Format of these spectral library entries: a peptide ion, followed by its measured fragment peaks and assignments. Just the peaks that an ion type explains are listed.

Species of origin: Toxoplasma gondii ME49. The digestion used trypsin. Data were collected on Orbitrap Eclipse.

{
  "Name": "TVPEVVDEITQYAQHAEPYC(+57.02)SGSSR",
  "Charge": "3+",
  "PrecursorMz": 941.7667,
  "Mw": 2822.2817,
  "peaks": [[173.1282, 57, "a2"], [175.1198, 15, "y1"], [199.1079, 19, "int. PE-CO"], [201.1237, 16, "b2"], [227.1027, 80, "int. PE"], [298.1757, 9, "b3"], [326.1717, 44, "int. VPE"], [540.2673, 18, "int. PEVVD"], [625.7668, 11, "y11^2"], [913.3851, 100, "y8"], [921.3983, 23, "y16^2"], [977.9351, 17, "y17^2"], [1033.4484, 11, "y18-H2O^2"], [1042.4492, 35, "y18^2"], [1099.9832, 41, "y19^2"], [1113.4666, 41, "y10"], [1149.5134, 65, "y20^2"], [1199.0494, 39, "y21^2"], [1250.5190, 35, "y11"], [1312.0856, 21, "y23^2"], [1378.6055, 14, "y12"], [1449.6353, 23, "y13"], [1612.6919, 18, "y14"]]
}
Confidence: 0.99